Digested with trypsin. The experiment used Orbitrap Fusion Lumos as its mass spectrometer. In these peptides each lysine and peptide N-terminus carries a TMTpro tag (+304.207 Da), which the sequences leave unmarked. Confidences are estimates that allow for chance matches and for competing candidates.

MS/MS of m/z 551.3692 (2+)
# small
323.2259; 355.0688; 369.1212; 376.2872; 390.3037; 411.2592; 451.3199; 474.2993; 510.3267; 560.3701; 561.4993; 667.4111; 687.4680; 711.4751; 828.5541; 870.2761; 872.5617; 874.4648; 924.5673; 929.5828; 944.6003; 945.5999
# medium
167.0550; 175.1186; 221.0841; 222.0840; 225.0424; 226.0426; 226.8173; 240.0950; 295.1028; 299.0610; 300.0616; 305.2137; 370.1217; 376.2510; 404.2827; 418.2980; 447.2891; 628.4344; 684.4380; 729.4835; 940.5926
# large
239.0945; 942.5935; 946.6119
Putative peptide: LPITVVR
Confidence in the match: 95%
Not ruled out: nothing close
Theoretical neutral mass: 1100.7242 Da
Precursor mass error: -0.3 ppm
Share of listed intensity explained: 17%
Backbone bonds with an ion: 5 of 6
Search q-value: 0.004
Observed mass: 1100.724 Da
Order taken from the database: P2-I3
Marked peaks: 175.12 -> y1, 474.30 -> y4, 684.44 -> y6, 418.30 -> b1, 628.43 -> b3, 729.48 -> b4, 828.55 -> b5, 667.41 -> y6-NH3, 711.48 -> b4-H2O, 390.30 -> a1, 305.21 -> intact tag